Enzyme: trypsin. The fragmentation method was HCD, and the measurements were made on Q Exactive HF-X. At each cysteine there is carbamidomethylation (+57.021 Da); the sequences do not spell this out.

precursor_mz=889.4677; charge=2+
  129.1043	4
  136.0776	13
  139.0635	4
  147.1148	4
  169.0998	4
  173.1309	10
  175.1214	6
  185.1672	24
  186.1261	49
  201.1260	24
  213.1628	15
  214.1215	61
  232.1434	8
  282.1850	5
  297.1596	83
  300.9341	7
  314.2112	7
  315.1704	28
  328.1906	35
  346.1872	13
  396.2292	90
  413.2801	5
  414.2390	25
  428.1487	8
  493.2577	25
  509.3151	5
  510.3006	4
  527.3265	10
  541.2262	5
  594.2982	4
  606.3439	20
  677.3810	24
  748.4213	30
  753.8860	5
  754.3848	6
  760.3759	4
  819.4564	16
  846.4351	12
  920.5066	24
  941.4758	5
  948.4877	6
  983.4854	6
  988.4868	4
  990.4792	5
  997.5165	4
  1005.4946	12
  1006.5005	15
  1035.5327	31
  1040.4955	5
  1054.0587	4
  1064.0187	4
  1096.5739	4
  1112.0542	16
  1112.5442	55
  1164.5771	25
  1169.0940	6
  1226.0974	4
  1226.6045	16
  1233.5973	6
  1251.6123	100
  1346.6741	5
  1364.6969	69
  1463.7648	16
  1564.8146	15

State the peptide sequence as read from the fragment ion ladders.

The neutral mass of the precursor (m/z 889.4677, 2+) is 1776.921 Da.

y series, read from the C-terminus, beginning at water plus a proton (19.018):
y1 175.1214: +156.1036 = R
y2 232.1434: +57.0220 = G
y3 346.1872: +114.0438 = N
y4 493.2577: +147.0705 = F
y5 606.3439: +113.0862 = L/I
y6 677.3810: +71.0371 = A
y7 748.4213: +71.0403 = A
y8 819.4564: +71.0351 = A
y9 920.5066: +101.0502 = T
y10 1035.5327: +115.0261 = D
y11 1164.5771: +129.0444 = E
y12 1251.6123: +87.0352 = S
y13 1364.6969: +113.0846 = L/I
y14 1463.7648: +99.0679 = V
y15 1564.8146: +101.0498 = T
Taking the last y ion from MH+ leaves 213.11 = possibly G + R, or N + V

We read the b series from the N-terminus, starting from a proton (1.007):
b2 214.1215: +213.1142 = possibly G + R, or N + V
b3 315.1704: +101.0489 = T
b4 414.2390: +99.0686 = V
b5 527.3265: +113.0875 = L/I

So far the sequence reads (213.1142 Da)TVLSEDTAAALFNGR, with masses in place of the unread parts. L = Leu or Ile.

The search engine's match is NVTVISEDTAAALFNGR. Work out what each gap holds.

NV weighs 213.111, for the gap of 213.1142.
Its calculated mass is 1776.901 Da, and the precursor gives 1776.921.

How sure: secure
Fragment matches: y12 at 1251.6123, b4-H2O at 396.2292, b3-H2O at 297.1596, y13 at 1364.6969, b2 at 214.1215, a2 at 186.1261, y10 at 1035.5327, y7 at 748.4213, b3 at 315.1704, b4 at 414.2390, y4 at 493.2577, y11 at 1164.5771, y6 at 677.3810, int. VT at 201.1260, int. VI-CO at 185.1672, y9 at 920.5066, y5 at 606.3439, y8 at 819.4564, y14 at 1463.7648, y15 at 1564.8146, int. VI at 213.1628, y3 at 346.1872, int. VT-CO at 173.1309, b5 at 527.3265, y2 at 232.1434, int. TVI at 314.2112, y1 at 175.1214, y12-H2O at 1233.5973, b5-H2O at 509.3151, int. VTVI at 413.2801, y13-H2O at 1346.6741, b9-H2O at 941.4758, b5-NH3 at 510.3006